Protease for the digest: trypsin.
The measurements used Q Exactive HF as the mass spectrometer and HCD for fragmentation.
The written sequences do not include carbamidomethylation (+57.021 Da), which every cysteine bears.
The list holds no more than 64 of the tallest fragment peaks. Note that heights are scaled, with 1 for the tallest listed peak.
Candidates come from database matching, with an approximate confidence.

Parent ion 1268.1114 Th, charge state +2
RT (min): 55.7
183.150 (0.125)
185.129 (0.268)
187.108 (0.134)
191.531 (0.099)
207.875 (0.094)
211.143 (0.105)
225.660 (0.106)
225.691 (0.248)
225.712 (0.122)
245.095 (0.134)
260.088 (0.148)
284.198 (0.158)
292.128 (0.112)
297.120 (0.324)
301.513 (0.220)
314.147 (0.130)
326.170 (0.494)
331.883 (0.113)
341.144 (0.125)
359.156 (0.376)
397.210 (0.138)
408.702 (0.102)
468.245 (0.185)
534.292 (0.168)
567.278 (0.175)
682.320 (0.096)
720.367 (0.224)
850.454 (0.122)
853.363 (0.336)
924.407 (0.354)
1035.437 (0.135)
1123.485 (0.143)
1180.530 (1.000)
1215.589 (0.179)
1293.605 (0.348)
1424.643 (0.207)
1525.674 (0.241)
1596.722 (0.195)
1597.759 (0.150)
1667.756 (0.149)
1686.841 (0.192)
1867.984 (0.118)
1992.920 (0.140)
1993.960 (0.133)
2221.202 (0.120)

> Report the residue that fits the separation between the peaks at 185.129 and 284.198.
Gap 99.069: valine (V), residue mass 99.068.

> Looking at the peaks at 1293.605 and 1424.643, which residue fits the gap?
Observed 131.038, residue mass 131.040, matched to methionine (M).

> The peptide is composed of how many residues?
Residue count: 25.

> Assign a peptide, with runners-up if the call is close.
AIVSGDPLDAATMIGAQAGNDQYEK
Probability: 99%

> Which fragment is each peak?
183.150	int. PL-CO
185.129	b(2)
187.108	int. VS
211.143	int. PL
260.088	int. SGD
284.198	b(3)
292.128	int. QY
326.170	int. DPL
359.156	int. VSGD
397.210	int. PLDA
468.245	int. PLDAA
567.278	y(4)
853.363	y(7)
924.407	y(8)
1035.437	y(9)-NH3
1123.485	y(10)
1180.530	y(11)
1293.605	y(12)
1424.643	y(13)
1525.674	y(14)
1596.722	y(15)
1667.756	y(16)
1992.920	y(19)

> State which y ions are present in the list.
y4, y7, y8, y10, y11, y12, y13, y14, y15, y16 and y19.

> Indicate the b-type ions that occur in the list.
b2 and b3.